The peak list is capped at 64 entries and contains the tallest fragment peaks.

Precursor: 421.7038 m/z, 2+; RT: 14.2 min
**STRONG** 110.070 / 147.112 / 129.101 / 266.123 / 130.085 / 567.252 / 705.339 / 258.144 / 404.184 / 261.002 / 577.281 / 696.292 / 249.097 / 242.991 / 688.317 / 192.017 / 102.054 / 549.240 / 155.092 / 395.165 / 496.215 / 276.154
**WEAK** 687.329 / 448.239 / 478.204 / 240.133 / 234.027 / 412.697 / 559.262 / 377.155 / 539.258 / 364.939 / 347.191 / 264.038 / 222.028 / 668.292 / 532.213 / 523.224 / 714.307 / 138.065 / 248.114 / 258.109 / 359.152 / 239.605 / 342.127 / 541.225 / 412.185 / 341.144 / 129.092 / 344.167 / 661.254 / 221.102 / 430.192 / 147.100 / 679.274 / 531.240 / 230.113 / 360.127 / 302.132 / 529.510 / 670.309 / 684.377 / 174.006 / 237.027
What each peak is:
imm E	102.054
imm H	110.070
y1-H2O+	129.101
y1-NH3+	130.085
y1+	147.112
int(QE-CO)	230.113
b4-H2O++	239.605
b2-H2O+	248.114
b2-NH3+	249.097
int(QE)	258.109
y2-H2O+	258.144
b2+	266.123
y2+	276.154
int(ETA)	302.132
int(QET-H2O)	341.144
y6-H2O++	344.167
y3+	347.191
int(QET)	359.152
b3-H2O+	377.155
b3+	395.165
precursor-H2O++	412.697
int(QETA)	430.192
y4+	448.239
b4-H2O+	478.204
b4+	496.215
a5+	539.258
b5-H2O+	549.240
b5+	567.252
y5+	577.281
y6-H2O+	687.329
y6-NH3+	688.317
b6+	696.292
y6+	705.339
Best match: HQETAEK 99%
Modified residues: none | Molecular formula: C34H55N11O14 | Monoisotopic mass: 841.3930 Da | Precursor error: +0.1 ppm | Source protein: Follistatin-related protein 1 (FSTL1, Q12841) | Neutral mass: 841.393 Da | Residues whose order the peaks leave open: none

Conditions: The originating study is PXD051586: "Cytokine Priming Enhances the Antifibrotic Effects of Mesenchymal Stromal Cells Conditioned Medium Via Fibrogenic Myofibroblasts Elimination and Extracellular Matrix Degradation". The sample analysed here came from Homo sapiens. The protein sample was treated with trypsin for digestion. The peptides were measured on Orbitrap Fusion.